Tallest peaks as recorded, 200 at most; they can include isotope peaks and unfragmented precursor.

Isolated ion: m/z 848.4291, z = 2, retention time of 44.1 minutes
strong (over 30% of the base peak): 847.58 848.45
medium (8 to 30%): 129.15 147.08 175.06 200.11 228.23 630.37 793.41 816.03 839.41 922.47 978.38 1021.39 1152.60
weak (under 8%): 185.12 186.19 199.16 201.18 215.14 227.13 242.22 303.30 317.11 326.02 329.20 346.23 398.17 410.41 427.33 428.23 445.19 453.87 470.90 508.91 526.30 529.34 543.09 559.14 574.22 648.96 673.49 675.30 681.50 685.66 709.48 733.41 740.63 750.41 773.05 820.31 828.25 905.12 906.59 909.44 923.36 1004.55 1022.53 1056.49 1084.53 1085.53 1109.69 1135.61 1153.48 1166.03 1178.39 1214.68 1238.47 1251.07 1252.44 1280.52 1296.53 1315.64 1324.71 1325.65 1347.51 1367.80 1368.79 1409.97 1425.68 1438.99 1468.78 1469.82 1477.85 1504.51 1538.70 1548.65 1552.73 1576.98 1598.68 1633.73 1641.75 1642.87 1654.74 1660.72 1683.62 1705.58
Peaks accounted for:
175.06: y1
200.11: a2
228.23: b2
329.20: b3
346.23: y2
398.17: b4-18
427.33: y3-18
428.23: y3-17
445.19: y3
526.30: b5-18
630.37: y5
675.30: b6
793.41: y6
839.41: parent-18^2
922.47: y7
923.36: y7 iso1
1004.55: y8-17
1021.39: y8
1022.53: y8 iso1
1135.61: y9-17
1152.60: y9
1153.48: y9 iso1
1280.52: y10
1367.80: y11
1368.79: y11 iso1
1468.78: y12
1469.82: y12 iso1
Top candidate: NLTSQMVEYGQVK[Carbamyl]R (prob. 90%)
Chemical formula: C71H118N22O24S; Calculated monoisotopic mass: 1694.8410 Da; Explained intensity: 32%; Bonds covered: 11 of 13; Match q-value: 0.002; Residues the ladder does not order: N1-L2, G10-Q11

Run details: The enzyme used for digestion was trypsin. Acquired on Orbitrap Fusion with HCD. Fragments were measured at unit resolution, so match them within 0.5 m/z.